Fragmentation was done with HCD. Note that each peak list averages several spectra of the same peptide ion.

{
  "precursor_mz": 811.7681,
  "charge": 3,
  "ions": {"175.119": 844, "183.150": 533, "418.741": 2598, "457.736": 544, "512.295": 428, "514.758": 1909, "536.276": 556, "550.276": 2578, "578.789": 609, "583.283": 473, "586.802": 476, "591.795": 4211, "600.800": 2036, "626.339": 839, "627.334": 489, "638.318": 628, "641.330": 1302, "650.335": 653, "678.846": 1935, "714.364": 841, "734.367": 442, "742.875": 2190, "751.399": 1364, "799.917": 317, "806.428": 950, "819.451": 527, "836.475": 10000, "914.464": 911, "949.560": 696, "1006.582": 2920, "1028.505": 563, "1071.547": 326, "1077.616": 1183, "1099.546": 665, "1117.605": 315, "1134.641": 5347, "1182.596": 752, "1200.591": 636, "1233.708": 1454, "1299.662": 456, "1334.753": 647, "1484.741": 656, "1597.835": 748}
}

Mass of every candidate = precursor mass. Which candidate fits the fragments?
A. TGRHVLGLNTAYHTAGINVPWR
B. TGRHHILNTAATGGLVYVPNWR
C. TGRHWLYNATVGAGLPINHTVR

Answer: C, TGRHWLYNATVGAGLPINHTVR. Matched b and y ions by option: 1 for A, 2 for B and 28 for C.

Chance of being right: 0.99
Peak identities:
y1	175.119
y4	512.295
y5	626.339
y7	836.475
y7++	418.741
y8	949.560
y9	1006.582
y10	1077.616
y11	1134.641
y12	1233.708
y13	1334.753
b5	638.318
b6	751.399
b7	914.464
b7++	457.736
b8	1028.505
b8++	514.758
b9	1099.546
b9++	550.276
b10	1200.591
b10++	600.800
b11	1299.662
b11++	650.335
b12++	678.846
b13++	714.364
b14	1484.741
b14++	742.875
b15	1597.835
y7-NH3	819.451
y11-NH3	1117.605
b10-H2O++	591.795
b11-H2O++	641.330
b20-H2O++	1071.547
y5 isotope	627.334